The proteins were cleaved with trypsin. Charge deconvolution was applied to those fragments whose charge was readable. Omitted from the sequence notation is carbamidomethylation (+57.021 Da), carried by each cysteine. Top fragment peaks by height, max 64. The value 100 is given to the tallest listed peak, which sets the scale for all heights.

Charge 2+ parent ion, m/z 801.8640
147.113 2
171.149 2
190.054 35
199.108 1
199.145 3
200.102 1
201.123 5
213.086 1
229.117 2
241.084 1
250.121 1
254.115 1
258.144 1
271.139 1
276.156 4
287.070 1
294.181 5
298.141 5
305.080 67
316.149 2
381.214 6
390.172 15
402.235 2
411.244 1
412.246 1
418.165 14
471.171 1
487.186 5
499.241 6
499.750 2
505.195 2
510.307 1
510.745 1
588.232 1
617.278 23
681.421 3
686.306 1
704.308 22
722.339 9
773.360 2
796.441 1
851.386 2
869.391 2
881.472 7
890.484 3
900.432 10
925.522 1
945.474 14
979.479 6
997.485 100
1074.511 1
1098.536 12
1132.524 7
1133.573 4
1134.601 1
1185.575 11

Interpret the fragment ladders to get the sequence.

A neutral mass of 1601.713 Da follows from the precursor at m/z 801.8640 with charge 2+.

y ladder, read from the C-terminal end, beginning with water plus a proton (19.018):
y1 147.113: +128.095 = K
y2 276.156: +129.043 = E
y(n) 617.278: +341.122 = a stretch of undetermined residues
y(n) 704.308: +87.030 = S
y(n) 900.432: +196.124 = possibly P + V
y(n) 997.485: +97.053 = P
y(n) 1098.536: +101.051 = T
y(n) 1185.575: +87.039 = S
Between the last y ion and the whole peptide (MH+): 417.15 = a stretch of undetermined residues

Start at 1.007 (a proton) and follow the b series from the N-terminus:
b1 190.054: +189.047 = M(+15.99) with the terminal +42.01
b2 305.080: +115.026 = D
b3 418.165: +113.085 = L/I
b4 505.195: +87.030 = S

The steps fix (ac)-M(ox)DLSTP{196.124}S{341.122}EK, where a mass stands for residues that they leave open. Each L may be isoleucine.

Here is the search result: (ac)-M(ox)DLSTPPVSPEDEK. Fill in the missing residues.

PV weighs 196.121, for the gap of 196.124.
PED weighs 341.122, for the gap of 341.122.
Total: 1601.713 Da calculated, 1601.713 Da from the precursor.

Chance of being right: 99%
Ions assigned: [(997.485, "y9"), (305.080, "b2"), (190.054, "b1"), (617.278, "y5"), (704.308, "y6"), (390.172, "a3"), (418.165, "b3"), (1098.536, "y10"), (1185.575, "y11"), (900.432, "y8"), (979.479, "y9-18"), (499.241, "y9^2"), (381.214, "int PPVS"), (201.123, "int LS"), (298.141, "int DLS-18"), (487.186, "b4-18"), (294.181, "int PPV"), (276.156, "y2"), (316.149, "int DLS"), (229.117, "int DL"), (147.113, "y1"), (505.195, "b4"), (686.306, "y6-18"), (287.070, "b2-18"), (241.084, "b2-64"), (471.171, "int PEDE"), (588.232, "b5-18"), (258.144, "y2-18"), (199.108, "int TP")]